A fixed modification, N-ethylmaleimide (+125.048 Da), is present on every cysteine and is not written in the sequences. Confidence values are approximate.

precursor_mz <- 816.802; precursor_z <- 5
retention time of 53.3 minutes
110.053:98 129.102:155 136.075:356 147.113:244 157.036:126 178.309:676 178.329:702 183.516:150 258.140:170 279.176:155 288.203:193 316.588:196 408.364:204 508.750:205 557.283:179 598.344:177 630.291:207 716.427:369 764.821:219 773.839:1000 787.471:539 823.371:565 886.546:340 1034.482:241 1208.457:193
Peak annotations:
129.102,y1-H2O
136.075,imm. Y
147.113,y1
630.291,b11²⁺
716.427,y7
764.821,b14-H2O²⁺
773.839,b14²⁺
787.471,y8
823.371,b15²⁺
886.546,y9
Interpretation: EHEHAHFAQTASAEVPPVQTTHDASPPSYAVATQAGVLK
Match probability: 60%
Alternatives: -
Observed mass: 4078.974 Da

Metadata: Species listed for the study: Yarrowia lipolytica and Rhodotorula toruloides. Sample details: strain: IFO0880; material: cells; method: label-free data-dependent acquisition, Orbitrap Fusion Lumos. The proteins were cleaved with trypsin. Fragmentation used: HCD.